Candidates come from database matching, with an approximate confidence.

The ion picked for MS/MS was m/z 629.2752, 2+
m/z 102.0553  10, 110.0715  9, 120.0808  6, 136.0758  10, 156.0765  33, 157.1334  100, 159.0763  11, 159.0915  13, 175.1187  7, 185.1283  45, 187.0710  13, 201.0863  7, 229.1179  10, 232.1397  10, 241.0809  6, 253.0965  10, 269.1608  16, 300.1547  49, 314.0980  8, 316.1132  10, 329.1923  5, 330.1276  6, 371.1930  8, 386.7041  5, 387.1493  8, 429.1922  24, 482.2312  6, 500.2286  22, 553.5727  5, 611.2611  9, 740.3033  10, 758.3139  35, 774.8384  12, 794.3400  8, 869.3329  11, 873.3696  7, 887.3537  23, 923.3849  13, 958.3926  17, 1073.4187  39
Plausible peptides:
- ALDAEEEAC(cam)LH | 0.99
Modifications: carbamidomethylation on C9
Formula: C51H80N14O21S
Calculated monoisotopic mass: 1256.5343 Da
Precursor mass error: +1.2 ppm
Explained intensity: 74%
Cleavages seen: 7 of 10
Species: Homo sapiens
Observed mass: 1256.536 Da
Residues the ladder does not order: A1-L2
Identified fragments: 102.0553 is immonium E, 110.0715 is immonium H, 156.0765 is y(1), 157.1334 is a(2), 159.0763 is int. DA-28, 185.1283 is b(2), 187.0710 is int. DA, 201.0863 is int. AE, 229.1179 is int. LD, 269.1608 is y(2), 300.1547 is b(3), 316.1132 is int. DAE, 330.1276 is int. AEE, 371.1930 is b(4), 429.1922 is y(3), 611.2611 is b(6)-18, 740.3033 is b(7)-18, 758.3139 is b(7), 887.3537 is y(7), 958.3926 is y(8), 1073.4187 is y(9)

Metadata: The analysed material came from Homo sapiens. Experimental condition: material: colorectal tissue, microdissected cells (FFPE); clinical group: normal mucosa. The data were collected using HCD fragmentation.